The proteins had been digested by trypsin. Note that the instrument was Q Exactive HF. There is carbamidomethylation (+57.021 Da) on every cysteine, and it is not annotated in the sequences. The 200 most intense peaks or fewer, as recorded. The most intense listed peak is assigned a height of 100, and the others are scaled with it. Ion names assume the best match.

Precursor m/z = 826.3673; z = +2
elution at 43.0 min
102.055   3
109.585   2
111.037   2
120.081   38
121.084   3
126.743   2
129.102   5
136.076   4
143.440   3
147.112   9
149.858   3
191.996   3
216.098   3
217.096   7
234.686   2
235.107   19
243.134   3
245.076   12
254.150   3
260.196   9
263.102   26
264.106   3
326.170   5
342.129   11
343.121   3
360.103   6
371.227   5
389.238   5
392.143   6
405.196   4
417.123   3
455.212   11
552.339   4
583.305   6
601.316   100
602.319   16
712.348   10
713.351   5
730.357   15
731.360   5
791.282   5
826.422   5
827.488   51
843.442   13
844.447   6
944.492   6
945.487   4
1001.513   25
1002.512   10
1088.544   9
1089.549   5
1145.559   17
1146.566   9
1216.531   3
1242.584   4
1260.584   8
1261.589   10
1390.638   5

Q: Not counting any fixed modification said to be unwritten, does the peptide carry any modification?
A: The answer is no.

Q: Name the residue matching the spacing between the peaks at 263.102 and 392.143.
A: Observed difference: 129.041. Matching residue: glutamate (E). Residue mass: 129.043.

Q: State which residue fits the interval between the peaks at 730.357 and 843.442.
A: gap=113.085; residue=leucine or isoleucine (L/I); residue mass=113.084

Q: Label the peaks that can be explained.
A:
147.112 → y1+
260.196 → y2+
389.238 → y3+
601.316 → y5+
730.357 → y6+
843.442 → y7+
944.492 → y8+
1001.513 → y9+
1088.544 → y10+
1145.559 → y11+
1260.584 → y12+
263.102 → b2+
392.143 → b3+
129.102 → y1-H2O+
371.227 → y3-H2O+
583.305 → y5-H2O+
712.348 → y6-H2O+
1242.584 → y12-H2O+
791.282 → b8-H2O+
235.107 → a2+
243.134 → IE internal
245.076 → DE internal
342.129 → EPD internal
360.103 → DED internal
417.123 → DEDG internal
455.212 → IEPD internal
102.055 → imm(E)
120.081 → imm(F)
121.084 → imm(F) iso1
264.106 → b2+ iso1
602.319 → y5+ iso1
713.351 → y6-H2O+ iso1
731.360 → y6+ iso1
844.447 → y7+ iso1
1002.512 → y9+ iso1
1089.549 → y10+ iso1
1146.566 → y11+ iso1
1261.589 → y12+ iso1

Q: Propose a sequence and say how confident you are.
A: FDEDGSGTIEPDELK
Reliability: 99%

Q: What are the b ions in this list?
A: b2 and b3.

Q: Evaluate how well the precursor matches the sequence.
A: Theory gives m/z 826.3703; the error is then -3.6 ppm.